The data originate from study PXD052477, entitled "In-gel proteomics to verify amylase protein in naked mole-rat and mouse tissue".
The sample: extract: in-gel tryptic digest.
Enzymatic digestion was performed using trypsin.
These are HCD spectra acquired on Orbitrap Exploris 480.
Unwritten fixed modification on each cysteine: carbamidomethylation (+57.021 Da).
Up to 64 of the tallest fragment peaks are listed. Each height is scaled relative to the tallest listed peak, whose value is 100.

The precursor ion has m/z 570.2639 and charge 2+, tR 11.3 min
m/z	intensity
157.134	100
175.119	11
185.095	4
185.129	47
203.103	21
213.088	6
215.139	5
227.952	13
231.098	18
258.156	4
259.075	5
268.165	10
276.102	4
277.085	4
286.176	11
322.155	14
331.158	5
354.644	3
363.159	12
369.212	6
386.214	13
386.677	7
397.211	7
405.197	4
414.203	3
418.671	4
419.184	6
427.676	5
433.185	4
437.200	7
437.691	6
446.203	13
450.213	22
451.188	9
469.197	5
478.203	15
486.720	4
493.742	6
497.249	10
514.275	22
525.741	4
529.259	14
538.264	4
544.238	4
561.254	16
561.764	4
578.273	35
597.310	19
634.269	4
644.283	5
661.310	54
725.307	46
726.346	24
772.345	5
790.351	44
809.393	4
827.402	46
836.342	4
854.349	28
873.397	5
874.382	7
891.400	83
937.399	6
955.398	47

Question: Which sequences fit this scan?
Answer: ALTEM[Oxidation]QQM[Oxidation]R, confident

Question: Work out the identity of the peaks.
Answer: 157.134 = a2, 175.119 = y1, 185.129 = b2, 203.103 = int(TE-CO), 213.088 = int(TE-H2O), 215.139 = int(LT), 231.098 = int(TE), 258.156 = y2-CH4SO, 259.075 = int(EM[Oxidation]-H2O), 268.165 = b3-H2O, 276.102 = int(M[Oxidation]Q), 277.085 = int(EM[Oxidation]), 286.176 = b3, 322.155 = y2, 331.158 = y5-CH4SO^2, 354.644 = y5-NH3^2, 363.159 = y5^2, 386.214 = y3-CH4SO, 397.211 = b4-H2O, 418.671 = y6-H2O^2, 427.676 = y6^2, 433.185 = y3-NH3, 446.203 = y7-CH4SO^2, 450.213 = y3, 469.197 = y7-H2O^2, 478.203 = y7^2, 514.275 = y4-CH4SO, 525.741 = y8-H2O^2, 538.264 = precursor-CH4SO^2, 561.254 = precursor-H2O^2, 578.273 = y4, 661.310 = y5-CH4SO, 725.307 = y5, 790.351 = y6-CH4SO, 836.342 = y6-H2O, 854.349 = y6, 891.400 = y7-CH4SO, 955.398 = y7

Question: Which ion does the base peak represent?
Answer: mz=157.134; ion=a2; description=the first 2 residues (AL), charge 1+, minus CO